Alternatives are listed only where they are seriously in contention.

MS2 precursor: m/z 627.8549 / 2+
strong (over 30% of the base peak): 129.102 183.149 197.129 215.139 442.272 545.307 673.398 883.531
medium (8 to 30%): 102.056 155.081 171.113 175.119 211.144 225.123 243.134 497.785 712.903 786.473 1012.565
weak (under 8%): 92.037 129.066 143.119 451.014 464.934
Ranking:
* ELEPLKEQLR: very high
Chemical formula: C55H95N15O18
Share of listed intensity explained: 75%
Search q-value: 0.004
Peptide ends: one end was not made by the enzyme
Stretches of unproven order: E1-L2, E7-L9
Peaks accounted for:
883.531  y7
215.139  a2
442.272  y7++
183.149  int. PL-CO
673.398  y5
545.307  y4
175.119  y1
102.056  a1
786.473  y6
1012.565  y8
243.134  b2
225.123  b2-H2O
497.785  y8-H2O++
211.144  int. PL

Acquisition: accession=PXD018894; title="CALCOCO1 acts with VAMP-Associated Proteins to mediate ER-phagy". Sample from Homo sapiens. Recorded for this sample: strain: Flp-In T-REx HEK293; material: cell lysate; genotype: stable expression of EGFP-CALCOCO1; treatment: bait: EGFP-CALCOCO1; extract: GFP immunoprecipitate. enzyme=trypsin. MS/MS on Q Exactive, fragmentation by HCD.